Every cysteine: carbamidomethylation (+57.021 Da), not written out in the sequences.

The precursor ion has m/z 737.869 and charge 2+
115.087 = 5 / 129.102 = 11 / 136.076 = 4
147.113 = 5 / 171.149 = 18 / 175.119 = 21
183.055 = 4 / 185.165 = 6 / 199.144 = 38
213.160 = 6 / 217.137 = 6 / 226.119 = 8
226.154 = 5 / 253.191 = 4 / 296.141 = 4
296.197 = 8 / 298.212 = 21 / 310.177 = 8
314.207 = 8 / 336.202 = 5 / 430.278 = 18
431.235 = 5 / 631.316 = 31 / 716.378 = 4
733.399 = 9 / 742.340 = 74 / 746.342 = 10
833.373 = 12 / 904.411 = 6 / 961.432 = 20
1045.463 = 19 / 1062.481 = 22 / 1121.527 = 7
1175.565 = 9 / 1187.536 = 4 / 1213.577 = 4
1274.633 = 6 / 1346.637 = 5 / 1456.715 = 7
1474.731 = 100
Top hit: MLREEAEADAALR
Probability: 0.90
Modified residues: none
Share of listed intensity explained: 30%
Backbone bonds with an ion: 3 of 12
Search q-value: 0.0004
Measured neutral mass: 1473.723 Da
Residues the ladder does not order: M1-D9
Assignments: 175.119 [y1], 430.278 [y4], 1045.463 [b9], 1187.536 [b11], 1213.577 [y11-NH3], 217.137 [a2], 1474.731 [p]

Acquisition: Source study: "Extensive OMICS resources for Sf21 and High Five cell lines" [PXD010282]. Species in the dataset: Spodoptera frugiperda and Trichoplusia ni. The sample: strain: Sf21; material: cells; extract: tryptic peptides, high pH reversed-phase prefractionated; method: MaxQuant Andromeda peak list, HCD FTMS. Digestion enzyme: trypsin. Processing: isotope clusters collapsed and converted to charge 1; other peaks left as measured.